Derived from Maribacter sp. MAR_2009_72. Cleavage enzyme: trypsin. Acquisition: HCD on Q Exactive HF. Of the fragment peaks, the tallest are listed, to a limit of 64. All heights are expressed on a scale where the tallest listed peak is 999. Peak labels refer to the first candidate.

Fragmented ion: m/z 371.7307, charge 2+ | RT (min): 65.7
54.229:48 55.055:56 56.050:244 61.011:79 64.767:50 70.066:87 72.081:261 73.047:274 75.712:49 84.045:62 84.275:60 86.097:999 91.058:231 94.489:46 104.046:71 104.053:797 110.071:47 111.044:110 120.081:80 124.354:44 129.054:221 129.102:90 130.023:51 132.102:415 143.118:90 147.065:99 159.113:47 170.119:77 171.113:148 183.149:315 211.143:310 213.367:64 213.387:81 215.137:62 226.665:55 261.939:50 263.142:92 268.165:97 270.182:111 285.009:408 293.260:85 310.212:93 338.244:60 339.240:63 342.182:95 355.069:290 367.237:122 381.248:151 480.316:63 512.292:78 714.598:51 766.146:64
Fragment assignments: 132.10: y1 +L; 263.14: y2 +M; 171.11: b2 +VA; 270.18: b3 +V; 367.24: b4 +P; 480.32: b5 +I; 143.12: a2; 339.24: a4; 183.15: int PI-CO; 211.14: int PI; 268.17: int AVP; 310.21: int VPI; 342.18: int PIM; 381.25: int AVPI; 70.07: immonium P; 72.08: immonium V; 86.10: immonium L/I; 104.05: immonium M
Proposed sequence: VAVPIML
Confidence: very strong
Also possible: none found
Calculated monoisotopic mass: 741.4459 Da
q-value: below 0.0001
Neutral mass: 741.447 Da